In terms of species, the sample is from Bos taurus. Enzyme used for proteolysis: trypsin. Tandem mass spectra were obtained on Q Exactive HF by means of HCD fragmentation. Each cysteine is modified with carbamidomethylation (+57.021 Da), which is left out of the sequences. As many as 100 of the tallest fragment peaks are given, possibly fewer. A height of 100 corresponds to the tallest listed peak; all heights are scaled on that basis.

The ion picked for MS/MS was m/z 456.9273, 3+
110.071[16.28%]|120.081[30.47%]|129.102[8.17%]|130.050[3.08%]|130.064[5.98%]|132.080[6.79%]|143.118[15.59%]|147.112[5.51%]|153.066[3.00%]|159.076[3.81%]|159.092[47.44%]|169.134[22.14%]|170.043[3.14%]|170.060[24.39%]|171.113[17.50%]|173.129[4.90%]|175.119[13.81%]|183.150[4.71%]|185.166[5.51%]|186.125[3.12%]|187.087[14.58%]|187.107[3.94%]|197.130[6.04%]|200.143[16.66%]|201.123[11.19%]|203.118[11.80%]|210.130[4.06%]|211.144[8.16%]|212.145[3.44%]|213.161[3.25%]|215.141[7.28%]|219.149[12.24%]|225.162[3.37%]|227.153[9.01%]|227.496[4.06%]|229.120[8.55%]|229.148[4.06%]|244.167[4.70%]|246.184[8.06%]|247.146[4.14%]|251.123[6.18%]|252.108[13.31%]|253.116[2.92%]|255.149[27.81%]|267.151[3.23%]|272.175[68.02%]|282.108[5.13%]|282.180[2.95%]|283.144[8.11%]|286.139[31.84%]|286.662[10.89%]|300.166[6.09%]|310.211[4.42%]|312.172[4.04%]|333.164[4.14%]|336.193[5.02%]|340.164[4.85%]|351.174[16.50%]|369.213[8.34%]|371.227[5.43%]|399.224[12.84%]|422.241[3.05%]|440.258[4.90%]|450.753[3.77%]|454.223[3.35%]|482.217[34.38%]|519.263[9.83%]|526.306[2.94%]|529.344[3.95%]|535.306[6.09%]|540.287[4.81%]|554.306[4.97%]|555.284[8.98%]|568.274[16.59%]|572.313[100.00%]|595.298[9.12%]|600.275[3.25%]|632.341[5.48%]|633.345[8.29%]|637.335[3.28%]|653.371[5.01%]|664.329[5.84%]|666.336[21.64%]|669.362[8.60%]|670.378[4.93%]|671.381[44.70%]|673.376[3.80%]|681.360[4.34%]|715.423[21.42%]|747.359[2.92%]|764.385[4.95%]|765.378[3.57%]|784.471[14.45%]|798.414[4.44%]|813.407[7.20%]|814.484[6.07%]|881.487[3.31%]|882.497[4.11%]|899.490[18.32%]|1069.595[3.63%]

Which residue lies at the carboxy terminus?
Arginine, symbol R.

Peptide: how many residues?
12 residues.

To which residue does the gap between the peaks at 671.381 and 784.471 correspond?
The gap amounts to 113.090; the matching residue is leucine or isoleucine (L/I) at residue mass 113.084.

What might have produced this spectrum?
WIGLDLVN(+0.98)GKPR, 0.99

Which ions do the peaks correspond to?
- 159.09: imm(W)
- 175.12: y1
- 229.15: y4++
- 255.15: y2-NH3
- 272.18: y2
- 286.14: internal-GLD
- 286.66: y5++
- 300.17: b2
- 336.19: y6++
- 399.22: internal-IGLD
- 440.26: y4-NH3
- 526.31: y10-H2O++
- 535.31: y10++
- 540.29: b10-H2O++
- 555.28: y5-NH3
- 572.31: y5
- 671.38: y6
- 784.47: y7
- 881.49: y8-H2O
- 899.49: y8
- 1069.60: y10

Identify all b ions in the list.
b2.

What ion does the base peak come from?
The peak at m/z 572.313 is assigned to y5, which represents the last 5 residues (NGKPR), charge 1+.

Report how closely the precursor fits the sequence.
The calculated m/z comes out at 456.9260, for an error of +2.9 ppm.